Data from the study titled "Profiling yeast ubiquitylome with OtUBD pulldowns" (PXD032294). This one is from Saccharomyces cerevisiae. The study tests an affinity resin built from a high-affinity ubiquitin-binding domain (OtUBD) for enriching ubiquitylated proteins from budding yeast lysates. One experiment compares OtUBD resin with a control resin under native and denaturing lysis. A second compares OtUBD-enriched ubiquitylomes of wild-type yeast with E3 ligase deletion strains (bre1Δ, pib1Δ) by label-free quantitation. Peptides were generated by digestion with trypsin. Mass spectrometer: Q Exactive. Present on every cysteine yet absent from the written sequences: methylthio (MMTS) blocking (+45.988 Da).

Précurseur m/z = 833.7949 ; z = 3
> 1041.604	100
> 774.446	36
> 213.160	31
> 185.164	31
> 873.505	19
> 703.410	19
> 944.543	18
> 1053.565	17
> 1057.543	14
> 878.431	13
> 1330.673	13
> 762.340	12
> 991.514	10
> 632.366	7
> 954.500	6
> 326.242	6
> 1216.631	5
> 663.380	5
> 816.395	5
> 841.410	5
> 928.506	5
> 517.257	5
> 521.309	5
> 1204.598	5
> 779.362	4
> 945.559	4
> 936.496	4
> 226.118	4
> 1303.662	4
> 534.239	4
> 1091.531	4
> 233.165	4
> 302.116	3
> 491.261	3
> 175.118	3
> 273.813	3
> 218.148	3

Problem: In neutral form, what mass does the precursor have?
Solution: The value is 2498.363 Da, the product of (m/z − 1.00728) and 3.

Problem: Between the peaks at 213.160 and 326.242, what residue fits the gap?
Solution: The residue mass of leucine or isoleucine (L/I) is 113.084, which matches the gap of 113.082.

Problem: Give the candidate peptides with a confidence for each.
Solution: VIIFGEHSAVYNKPAVAASVSALR
Certainty: very high, 99%
Also possible: none

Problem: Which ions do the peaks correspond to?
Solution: {"175.118": "y1", "185.164": "a2", "213.160": "b2", "326.242": "b3", "521.309": "y11^2", "632.366": "y6", "703.410": "y7", "774.446": "y8", "873.505": "y9", "936.496": "b9-H2O", "944.543": "y10", "954.500": "b9", "1041.604": "y11", "1053.565": "b10", "1216.631": "b11", "1330.673": "b12"}